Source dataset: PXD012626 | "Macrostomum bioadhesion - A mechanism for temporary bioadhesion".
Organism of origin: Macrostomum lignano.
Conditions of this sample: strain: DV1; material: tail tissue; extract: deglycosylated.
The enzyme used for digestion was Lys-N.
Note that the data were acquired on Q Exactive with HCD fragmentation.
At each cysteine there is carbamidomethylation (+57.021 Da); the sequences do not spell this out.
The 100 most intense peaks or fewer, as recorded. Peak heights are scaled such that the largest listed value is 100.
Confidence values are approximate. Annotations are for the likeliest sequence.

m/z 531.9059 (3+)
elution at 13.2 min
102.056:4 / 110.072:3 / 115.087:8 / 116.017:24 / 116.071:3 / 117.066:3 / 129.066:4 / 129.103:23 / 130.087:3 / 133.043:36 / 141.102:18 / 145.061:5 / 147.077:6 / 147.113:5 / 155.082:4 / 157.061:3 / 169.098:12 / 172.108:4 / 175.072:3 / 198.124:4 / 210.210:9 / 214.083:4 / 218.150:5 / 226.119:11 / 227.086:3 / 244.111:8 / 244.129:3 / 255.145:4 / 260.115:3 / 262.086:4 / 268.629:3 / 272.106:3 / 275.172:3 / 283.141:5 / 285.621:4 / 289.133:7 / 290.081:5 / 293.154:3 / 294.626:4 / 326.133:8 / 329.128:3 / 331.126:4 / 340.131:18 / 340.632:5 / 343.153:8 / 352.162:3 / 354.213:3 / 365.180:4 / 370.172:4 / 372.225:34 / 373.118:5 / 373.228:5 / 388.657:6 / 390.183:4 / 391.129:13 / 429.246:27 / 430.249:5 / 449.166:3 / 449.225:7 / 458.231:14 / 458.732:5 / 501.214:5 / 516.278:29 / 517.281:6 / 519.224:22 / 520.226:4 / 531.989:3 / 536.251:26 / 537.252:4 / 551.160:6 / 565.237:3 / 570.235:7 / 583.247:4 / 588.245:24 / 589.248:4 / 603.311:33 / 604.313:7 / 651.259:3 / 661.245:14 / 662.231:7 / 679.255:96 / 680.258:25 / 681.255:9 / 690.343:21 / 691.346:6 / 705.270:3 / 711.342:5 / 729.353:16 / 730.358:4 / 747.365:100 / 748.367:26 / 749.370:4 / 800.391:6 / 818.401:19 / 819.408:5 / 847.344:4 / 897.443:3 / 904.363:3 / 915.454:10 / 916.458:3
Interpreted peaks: 102.056 [immonium E]; 117.066 [int GS-CO]; 129.066 [int AG]; 129.103 [y1-H2O]; 130.087 [y1-NH3]; 133.043 [immonium C(cam)]; 141.102 [int PA-CO]; 145.061 [int GS]; 147.077 [int SS-CO]; 147.113 [y1]; 155.082 [int GP]; 157.061 [int SS-H2O]; 169.098 [int PA]; 175.072 [int SS]; 218.150 [y2]; 226.119 [int PAG]; 260.115 [b4²⁺]; 262.086 [int CT]; 272.106 [b2-NH3]; 275.172 [y3]; 283.141 [int GPGA]; 289.133 [b2]; 290.081 [int EC]; 293.154 [y7-H2O²⁺]; 329.128 [int CPA]; 331.126 [b5-H2O²⁺]; 340.131 [b5²⁺]; 340.632 [b5²⁺ 13C]; 354.213 [y4-H2O]; 365.180 [y9-H2O²⁺]; 372.225 [y4]; 373.118 [int CTE-H2O]; 373.228 [y4 13C]; 388.657 [b6²⁺]; 390.183 [b3]; 391.129 [int CTE]; 429.246 [y5]; 430.249 [y5 13C]; 449.225 [y11-H2O²⁺]; 458.231 [y11²⁺]; 458.732 [y11²⁺ 13C]; 501.214 [b4-H2O]; 516.278 [y6]; 517.281 [y6 13C]; 519.224 [b4]; 520.226 [b4 13C]; 551.160 [int CTEC]; 603.311 [y7]; 604.313 [y7 13C]; 651.259 [a5]; 661.245 [b5-H2O]; 662.231 [b5-NH3]; 679.255 [b5]; 680.258 [b5 13C]; 681.255 [b5 13C2]; 690.343 [y8]; 691.346 [y8 13C]; 729.353 [y9-H2O]; 730.358 [y9-H2O 13C]; 747.365 [y9]; 748.367 [y9 13C]; 749.370 [y9 13C2]; 800.391 [y10-H2O]; 818.401 [y10]; 819.408 [y10 13C]; 847.344 [b7]; 897.443 [y11-H2O]; 904.363 [b8]; 915.454 [y11]; 916.458 [y11 13C]
Best candidate: KCTECPAGSSSGPGAK (prob. 99%)
PTMs: only the fixed ones; Molecular formula: C62H104N20O25S2; Monoisotopic mass: 1592.6923 Da; Precursor mass error: +2.2 ppm; Intensity explained: 81%; Bonds covered: 14 of 15; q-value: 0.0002; Precursor neutral mass: 1592.696 Da; Residues the ladder does not order: K1-C2